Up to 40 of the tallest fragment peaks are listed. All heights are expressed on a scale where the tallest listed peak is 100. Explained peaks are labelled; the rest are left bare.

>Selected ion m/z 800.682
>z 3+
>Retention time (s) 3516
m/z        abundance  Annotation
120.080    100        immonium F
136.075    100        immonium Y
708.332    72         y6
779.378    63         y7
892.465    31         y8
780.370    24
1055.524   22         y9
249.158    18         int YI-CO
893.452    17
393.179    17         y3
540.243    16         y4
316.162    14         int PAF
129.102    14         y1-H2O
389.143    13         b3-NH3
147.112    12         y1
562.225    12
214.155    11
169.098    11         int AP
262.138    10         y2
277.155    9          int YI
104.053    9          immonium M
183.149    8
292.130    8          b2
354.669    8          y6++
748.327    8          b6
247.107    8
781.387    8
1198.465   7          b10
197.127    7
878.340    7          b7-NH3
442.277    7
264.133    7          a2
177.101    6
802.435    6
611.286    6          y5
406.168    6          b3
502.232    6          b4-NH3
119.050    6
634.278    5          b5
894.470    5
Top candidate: QYNLDNM(ox)MDGFYIAPAFMDK (prob. 0.75) or QYNLDNMM(ox)DGFYIAPAFMDK (prob. 0.25)
Too few site-determining ions to place the modification firmly.
Precursor neutral mass: 2399.024 Da

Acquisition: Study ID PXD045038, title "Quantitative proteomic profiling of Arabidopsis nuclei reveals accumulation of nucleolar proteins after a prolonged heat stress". The material is from Arabidopsis thaliana. The study asks how heat stress changes the nuclear proteome of Arabidopsis seedlings. Nuclei were isolated from 15-day-old Col-0 seedlings at 22 °C, after 37 °C for 4 h or 24 h, and after 24 h recovery at 22 °C, with three biological replicates each, and analysed by label-free quantification. Conditions of this sample: strain: Col-0; material: seedling nuclei; time: 15-day-old seedlings; medium: MS medium with 1% sucrose; extract: nuclear protein extract. Proteins were digested with trypsin. Mass spectrometer: Q Exactive Plus.